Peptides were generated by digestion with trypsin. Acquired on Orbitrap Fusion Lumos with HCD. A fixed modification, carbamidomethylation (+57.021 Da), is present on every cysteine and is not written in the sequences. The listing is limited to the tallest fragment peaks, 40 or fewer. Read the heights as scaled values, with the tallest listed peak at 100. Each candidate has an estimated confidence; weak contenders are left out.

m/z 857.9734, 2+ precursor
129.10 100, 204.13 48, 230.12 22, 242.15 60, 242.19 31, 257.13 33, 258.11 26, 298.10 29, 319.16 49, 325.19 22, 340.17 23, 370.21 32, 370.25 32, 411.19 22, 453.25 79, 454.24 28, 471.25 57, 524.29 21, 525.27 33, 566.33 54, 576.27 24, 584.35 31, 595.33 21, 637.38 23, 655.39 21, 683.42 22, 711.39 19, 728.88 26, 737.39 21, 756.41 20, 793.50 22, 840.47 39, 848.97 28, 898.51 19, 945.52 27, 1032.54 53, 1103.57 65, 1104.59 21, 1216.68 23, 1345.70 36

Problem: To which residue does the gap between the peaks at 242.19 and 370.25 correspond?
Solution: It works out to 128.06, which fits glutamine (Q) (residue mass 128.06).

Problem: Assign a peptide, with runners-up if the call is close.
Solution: LKQELASGALKQEN[Deamidated]GK [near certain, 99%]

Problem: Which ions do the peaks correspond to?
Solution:
ion	m/z
y1-H2O	129.10
y11	1103.57
GAL internal	242.15
y10	1032.54
y3	319.16
y2	204.13
y13	1345.70
b3	370.25
b2	242.19
p-H2O 2+	848.97
y9	945.52
y14-NH3 2+	728.88
y5	576.27
y12	1216.68
b6	683.42
y14 2+	737.39
b14 2+	756.41
b9	898.51